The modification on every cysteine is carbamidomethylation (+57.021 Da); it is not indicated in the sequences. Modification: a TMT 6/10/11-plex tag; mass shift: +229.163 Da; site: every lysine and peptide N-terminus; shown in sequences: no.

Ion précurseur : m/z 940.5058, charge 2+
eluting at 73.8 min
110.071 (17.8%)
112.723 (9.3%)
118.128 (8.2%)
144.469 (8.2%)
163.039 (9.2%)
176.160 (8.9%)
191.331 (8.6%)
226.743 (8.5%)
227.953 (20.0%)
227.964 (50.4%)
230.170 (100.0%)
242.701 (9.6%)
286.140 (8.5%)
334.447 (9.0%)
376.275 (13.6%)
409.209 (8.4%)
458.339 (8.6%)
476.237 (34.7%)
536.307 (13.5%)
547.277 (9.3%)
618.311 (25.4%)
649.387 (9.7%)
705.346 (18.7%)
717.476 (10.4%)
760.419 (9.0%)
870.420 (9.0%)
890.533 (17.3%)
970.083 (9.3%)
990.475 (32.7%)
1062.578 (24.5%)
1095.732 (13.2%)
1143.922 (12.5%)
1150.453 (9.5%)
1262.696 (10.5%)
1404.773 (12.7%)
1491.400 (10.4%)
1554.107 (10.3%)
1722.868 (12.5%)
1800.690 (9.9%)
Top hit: MDAASIGDLQLCK, 99%
Monoisotopic mass: 1878.9949 Da
Precursor error: +1.1 ppm
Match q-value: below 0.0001
Source protein: Cathepsin D (cathD, Q7K485)
Location: 257-269
Taxon: Drosophila melanogaster
Precursor neutral mass: 1878.997 Da
Order taken from the database: M1-D2, G7-D8, L9-Q10
Fragment ions:
110.071 (17.8%) = ?
112.723 (9.3%) = ?
118.128 (8.2%) = ?
144.469 (8.2%) = ?
163.039 (9.2%) = ?
176.160 (8.9%) = ?
191.331 (8.6%) = ?
226.743 (8.5%) = ?
227.953 (20.0%) = ?
227.964 (50.4%) = ?
230.170 (100.0%) = cleaved tag
242.701 (9.6%) = ?
286.140 (8.5%) = internal IGD
334.447 (9.0%) = ?
376.275 (13.6%) = y1
409.209 (8.4%) = ?
458.339 (8.6%) = ?
476.237 (34.7%) = b2
536.307 (13.5%) = y2
547.277 (9.3%) = b3
618.311 (25.4%) = b4
649.387 (9.7%) = y3
705.346 (18.7%) = b5
717.476 (10.4%) = ?
760.419 (9.0%) = y4-NH3
870.420 (9.0%) = ?
890.533 (17.3%) = y5
970.083 (9.3%) = ?
990.475 (32.7%) = b8
1062.578 (24.5%) = y7
1095.732 (13.2%) = ?
1143.922 (12.5%) = ?
1150.453 (9.5%) = ?
1262.696 (10.5%) = y9
1404.773 (12.7%) = y11
1491.400 (10.4%) = ?
1554.107 (10.3%) = ?
1722.868 (12.5%) = ?
1800.690 (9.9%) = ?

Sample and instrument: Organism of origin: Drosophila melanogaster. Sample details: material: embryos; time: 18-24 h after egg laying; extract: anti-HA immunoprecipitation; mixed conditions: BRWD3-HA IP and Oregon-R control IP, 3 replicates each. Proteolysis: trypsin. Mass spectrometer Orbitrap Fusion, fragmentation HCD.